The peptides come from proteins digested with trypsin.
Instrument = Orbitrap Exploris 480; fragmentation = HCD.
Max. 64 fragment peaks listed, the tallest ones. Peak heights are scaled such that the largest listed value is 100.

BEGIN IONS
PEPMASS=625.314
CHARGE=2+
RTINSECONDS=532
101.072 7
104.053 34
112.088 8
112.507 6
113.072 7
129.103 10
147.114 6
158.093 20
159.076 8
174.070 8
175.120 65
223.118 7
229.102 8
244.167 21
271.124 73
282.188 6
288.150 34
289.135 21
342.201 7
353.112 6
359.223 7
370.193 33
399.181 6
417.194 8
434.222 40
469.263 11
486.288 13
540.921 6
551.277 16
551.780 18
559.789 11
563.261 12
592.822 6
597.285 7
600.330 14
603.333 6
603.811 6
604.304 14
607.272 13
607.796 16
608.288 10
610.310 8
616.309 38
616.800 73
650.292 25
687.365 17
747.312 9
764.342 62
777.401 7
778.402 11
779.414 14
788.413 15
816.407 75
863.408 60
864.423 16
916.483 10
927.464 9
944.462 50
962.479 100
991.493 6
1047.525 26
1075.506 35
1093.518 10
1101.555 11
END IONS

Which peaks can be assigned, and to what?
- y1 +R, 175.120
- y3 +QM, 434.222
- y4 +E, 563.261
- y5 +S, 650.292
- y6 +N, 764.342
- y7 +V, 863.408
- y8 +V, 962.479
- y9++ +R, 559.789
- b2 +MR, 288.150
- b4 +VV, 486.288
- b5 +N, 600.330
- b6 +S, 687.365
- b7 +E, 816.407
- b8 +Q, 944.462
- b9 +M, 1075.506
- y1-NH3, 158.093
- y2-NH3, 289.135
- y3-NH3, 417.194
- y6-NH3, 747.312
- y9-NH3, 1101.555
- y9-NH3++, 551.277
- b2-NH3, 271.124
- b3-NH3, 370.193
- b4-NH3, 469.263
- a3, 359.223
- a7, 788.413
- precursor-H2O++, 616.309
- precursor-NH3++, 616.800
- imm Q, 101.072
- imm M, 104.053
- imm R-NH3, 112.088
- y9-NH3++ isotope, 551.780

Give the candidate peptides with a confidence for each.
MRVVNSEQMR (confident, 99%)

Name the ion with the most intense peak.
m/z 962.479 is identified as y8, representing the last 8 residues (VVNSEQMR), charge 1+.

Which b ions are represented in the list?
b2, b4, b5, b6, b7, b8 and b9.

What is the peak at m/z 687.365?
m/z 687.365 is b6: the first 6 residues (MRVVNS), charge 1+.